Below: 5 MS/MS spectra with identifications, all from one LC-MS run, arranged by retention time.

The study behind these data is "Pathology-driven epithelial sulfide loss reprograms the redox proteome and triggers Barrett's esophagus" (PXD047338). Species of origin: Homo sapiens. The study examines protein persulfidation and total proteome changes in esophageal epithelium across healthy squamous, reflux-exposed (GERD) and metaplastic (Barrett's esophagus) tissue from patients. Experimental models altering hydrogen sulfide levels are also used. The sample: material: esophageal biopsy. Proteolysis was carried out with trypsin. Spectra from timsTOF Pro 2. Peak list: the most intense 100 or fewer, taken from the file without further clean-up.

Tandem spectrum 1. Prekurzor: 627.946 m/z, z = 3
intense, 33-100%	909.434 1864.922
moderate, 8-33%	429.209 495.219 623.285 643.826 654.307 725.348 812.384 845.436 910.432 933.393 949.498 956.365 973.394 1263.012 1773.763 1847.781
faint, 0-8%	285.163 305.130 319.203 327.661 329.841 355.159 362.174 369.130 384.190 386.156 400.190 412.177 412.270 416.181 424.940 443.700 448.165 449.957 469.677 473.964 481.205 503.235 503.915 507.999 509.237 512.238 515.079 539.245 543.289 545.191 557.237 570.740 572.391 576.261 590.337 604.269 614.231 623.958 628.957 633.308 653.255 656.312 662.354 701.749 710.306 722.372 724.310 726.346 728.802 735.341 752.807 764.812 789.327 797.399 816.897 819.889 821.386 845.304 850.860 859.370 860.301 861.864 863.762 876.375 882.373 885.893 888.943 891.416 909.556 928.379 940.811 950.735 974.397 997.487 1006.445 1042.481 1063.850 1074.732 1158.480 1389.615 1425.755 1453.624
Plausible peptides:
  GKENPDM[Oxidation]ANPSAM[Oxidation]STTAK	0.90
Elemental formula: C74H124N22O31S2 | Share of listed intensity explained: 44% | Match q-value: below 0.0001 | Protein: Sterile alpha motif domain-containing protein 9 (SAMD9, Q5K651) | Residues: 116-133 | Order taken from the database: G1-N4, P5-A8, M13-T15, T16-K18
Identified fragments:
y3+: 319.203
y6+: 654.307
y6++: 327.661
y7+: 725.348
y8+: 812.384
y9+: 909.434
y10++: 512.238
y14+: 1453.624
b4+: 429.209
b8+: 859.370
b9+: 973.394
y9-CH4SO+: 845.436
y9-H2O+: 891.416
y10-NH3+: 1006.445
y10-H2O++: 503.235
y11-NH3++: 539.245
b4-NH3+: 412.177
b5-NH3+: 509.237
b6-H2O+: 623.285
b7-NH3++: 386.156
b9-NH3+: 956.365
b11-NH3++: 570.740
y7+ M+1: 726.346
y9+ M+1: 910.432
b9+ M+1: 974.397

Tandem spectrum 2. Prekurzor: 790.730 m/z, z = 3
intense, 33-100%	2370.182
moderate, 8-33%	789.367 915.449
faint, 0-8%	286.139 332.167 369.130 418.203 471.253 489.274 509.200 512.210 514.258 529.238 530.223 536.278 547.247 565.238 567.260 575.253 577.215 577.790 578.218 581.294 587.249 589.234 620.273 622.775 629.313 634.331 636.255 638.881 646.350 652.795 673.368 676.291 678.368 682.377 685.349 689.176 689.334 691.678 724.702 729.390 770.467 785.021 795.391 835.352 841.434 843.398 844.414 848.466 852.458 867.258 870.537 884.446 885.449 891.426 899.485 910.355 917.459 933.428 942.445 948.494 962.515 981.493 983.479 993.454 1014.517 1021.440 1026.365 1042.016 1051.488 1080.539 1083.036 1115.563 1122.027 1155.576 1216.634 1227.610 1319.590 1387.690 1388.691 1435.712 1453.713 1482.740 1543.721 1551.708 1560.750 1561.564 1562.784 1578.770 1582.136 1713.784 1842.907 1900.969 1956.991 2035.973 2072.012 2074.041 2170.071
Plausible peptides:
  GAAVDGGKLDVGNAEVKLEEENR	0.90
Elemental formula: C98H164N30O38 | Share of listed intensity explained: 48% | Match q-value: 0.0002 | Protein: B-cell receptor-associated protein 31 (BCAP31, P51572) | Residues: 160-182 | Order taken from the database: G1-V4, G6-D10, G12-N13, A14-V16, K17-L18, E21-R23
Identified fragments:
y3+: 418.203
y4+: 547.247
y5+: 676.291
y7+: 917.459
y10+: 1216.634
y12+: 1387.690
y18+: 1956.991
y19+: 2072.012
b10+: 884.446
b13++: 577.790
b16+: 1453.713
y4-H2O+: 529.238
y4-NH3+: 530.223
y12-H2O++: 685.349
b16-H2O+: 1435.712
prec+: 2370.182
b10+ M+1: 885.449
y12+ M+1: 1388.691
Likely also present: QSFTTVADTPENLR (2+, m/z 789.89): y6+ 729.390, y7+ 844.414, y8+ 915.449, y9+ 1014.517, y10+ 1115.563

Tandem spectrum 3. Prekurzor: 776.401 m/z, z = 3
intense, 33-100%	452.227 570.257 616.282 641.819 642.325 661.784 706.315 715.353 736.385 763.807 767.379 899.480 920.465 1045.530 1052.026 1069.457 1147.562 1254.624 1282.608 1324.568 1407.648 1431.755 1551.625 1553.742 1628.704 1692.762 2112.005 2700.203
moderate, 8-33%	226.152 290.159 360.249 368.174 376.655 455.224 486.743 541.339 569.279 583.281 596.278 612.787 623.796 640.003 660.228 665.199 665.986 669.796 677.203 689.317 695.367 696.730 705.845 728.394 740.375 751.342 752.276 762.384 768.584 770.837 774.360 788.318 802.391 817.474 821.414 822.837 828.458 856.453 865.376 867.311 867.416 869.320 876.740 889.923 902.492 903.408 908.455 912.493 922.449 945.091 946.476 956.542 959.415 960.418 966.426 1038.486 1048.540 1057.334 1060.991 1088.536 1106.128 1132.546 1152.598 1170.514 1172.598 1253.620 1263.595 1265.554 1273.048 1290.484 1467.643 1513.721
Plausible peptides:
  TLNNRYTGPYTFALEDQPVK	0.90
Elemental formula: C105H159N27O33 | Share of listed intensity explained: 12% | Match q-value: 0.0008 | Protein: Desmoglein-3 (DSG3, P32926) | Residues: 515-534 | Order taken from the database: T1-Y6, T7-G8, P9-F12, E15-K20
Identified fragments:
y6+: 715.353
y7+: 828.458
y8+: 899.480
b6+: 762.384
b8+: 920.465
y12-H2O++: 695.367
b8-NH3++: 452.227
b11-H2O+: 1263.595
b12-H2O++: 705.845

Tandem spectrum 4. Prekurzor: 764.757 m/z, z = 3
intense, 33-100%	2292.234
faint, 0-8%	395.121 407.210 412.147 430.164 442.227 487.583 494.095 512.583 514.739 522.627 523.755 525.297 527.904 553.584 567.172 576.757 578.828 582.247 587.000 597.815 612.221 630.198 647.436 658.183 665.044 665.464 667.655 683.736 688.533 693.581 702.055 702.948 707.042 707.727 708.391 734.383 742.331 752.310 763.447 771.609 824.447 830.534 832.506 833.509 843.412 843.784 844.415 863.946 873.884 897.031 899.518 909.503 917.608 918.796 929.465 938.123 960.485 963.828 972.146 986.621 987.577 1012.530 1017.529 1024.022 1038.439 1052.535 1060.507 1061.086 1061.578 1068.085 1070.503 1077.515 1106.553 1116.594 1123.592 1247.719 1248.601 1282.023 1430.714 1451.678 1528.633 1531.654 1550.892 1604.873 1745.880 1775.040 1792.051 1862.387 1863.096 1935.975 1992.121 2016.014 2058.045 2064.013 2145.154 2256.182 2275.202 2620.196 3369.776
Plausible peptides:
  GNEEAQIFRPLKFNTTSVIK	0.90
Elemental formula: C103H166N28O31 | Share of listed intensity explained: 60% | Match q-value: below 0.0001 | Protein: 116 kDa U5 small nuclear ribonucleoprotein component (EFTUD2, Q15029) | Residues: 570-589 | Order taken from the database: G1-N2, F8-R9, P10-K12, F13-T15, T16-K20
Identified fragments:
y8+: 909.503
y11+: 1247.719
y13+: 1550.892
y14++: 832.506
y15+: 1792.051
y16+: 1863.096
y17+: 1992.121
y18++: 1061.086
y18+++: 707.727
b4+: 430.164
b7+: 742.331
b15+: 1745.880
y15-NH3+: 1775.040
y17-H2O++: 987.577
b4-H2O+: 412.147
b6-NH3+: 612.221
b9-NH3++: 514.739
b18-NH3+: 2016.014
prec+: 2292.234
int. EAQI: 442.227

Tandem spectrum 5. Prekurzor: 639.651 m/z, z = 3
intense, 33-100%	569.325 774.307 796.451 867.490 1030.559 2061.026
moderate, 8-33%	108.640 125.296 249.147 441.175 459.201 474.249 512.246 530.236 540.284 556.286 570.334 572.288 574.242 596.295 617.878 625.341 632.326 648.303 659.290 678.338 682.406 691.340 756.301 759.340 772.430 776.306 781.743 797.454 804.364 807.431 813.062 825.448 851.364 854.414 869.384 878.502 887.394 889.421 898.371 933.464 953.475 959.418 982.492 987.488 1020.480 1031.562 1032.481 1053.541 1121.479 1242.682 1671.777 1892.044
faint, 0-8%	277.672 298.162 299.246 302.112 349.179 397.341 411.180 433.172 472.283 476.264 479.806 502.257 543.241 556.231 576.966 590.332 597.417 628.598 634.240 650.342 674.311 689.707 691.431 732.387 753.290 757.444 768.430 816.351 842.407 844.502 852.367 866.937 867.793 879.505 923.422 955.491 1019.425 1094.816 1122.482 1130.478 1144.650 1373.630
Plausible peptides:
  AEESIEDIYANIPDLPK	0.99
Elemental formula: C85H133N19O31 | Share of listed intensity explained: 36% | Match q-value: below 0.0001 | Protein: Palmdelphin (PALMD, Q9NP74) | Residues: 132-148 | Order taken from the database: A1-I5, D14-K17
Identified fragments:
y4+: 472.283
y5+: 569.325
y6+: 682.406
y7+: 796.451
y8+: 867.490
y9+: 1030.559
b5+: 530.236
b6+: 659.290
b7+: 774.307
b8+: 887.394
b10+: 1121.479
b7-H2O+: 756.301
b8-H2O+: 869.384
y7+ M+1: 797.454
y9+ M+1: 1031.562
b10+ M+1: 1122.482